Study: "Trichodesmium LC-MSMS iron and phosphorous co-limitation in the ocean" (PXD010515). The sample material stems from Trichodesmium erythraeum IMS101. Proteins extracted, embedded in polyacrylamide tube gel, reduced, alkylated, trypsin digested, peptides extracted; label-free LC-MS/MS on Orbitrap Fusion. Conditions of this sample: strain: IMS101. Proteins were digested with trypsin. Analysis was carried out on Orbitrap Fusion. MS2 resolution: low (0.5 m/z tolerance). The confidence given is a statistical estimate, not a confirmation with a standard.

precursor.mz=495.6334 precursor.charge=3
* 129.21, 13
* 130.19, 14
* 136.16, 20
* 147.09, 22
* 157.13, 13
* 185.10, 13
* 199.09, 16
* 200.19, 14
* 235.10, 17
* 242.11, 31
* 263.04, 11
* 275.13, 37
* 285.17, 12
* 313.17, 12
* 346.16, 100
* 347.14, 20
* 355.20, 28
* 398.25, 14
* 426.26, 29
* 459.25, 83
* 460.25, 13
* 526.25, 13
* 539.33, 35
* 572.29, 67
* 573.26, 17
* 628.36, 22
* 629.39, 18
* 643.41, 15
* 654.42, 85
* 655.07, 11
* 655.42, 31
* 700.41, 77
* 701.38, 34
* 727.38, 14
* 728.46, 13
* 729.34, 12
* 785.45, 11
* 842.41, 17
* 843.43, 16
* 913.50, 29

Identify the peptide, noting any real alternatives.
KLIALDMGALIAGAK (99%)

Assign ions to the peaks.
{"y1": 147.09, "y3": 275.13, "y4": 346.16, "y5": 459.25, "y6": 572.29, "y7": 643.41, "y8": 700.41, "b2": 242.11, "b3": 355.20, "b4": 426.26, "b5": 539.33, "b6": 654.42, "b7": 785.45, "b8": 842.41, "b9": 913.50, "a4": 398.25, "y5 iso1": 460.25, "y6 iso1": 573.26, "y8 iso1": 701.38}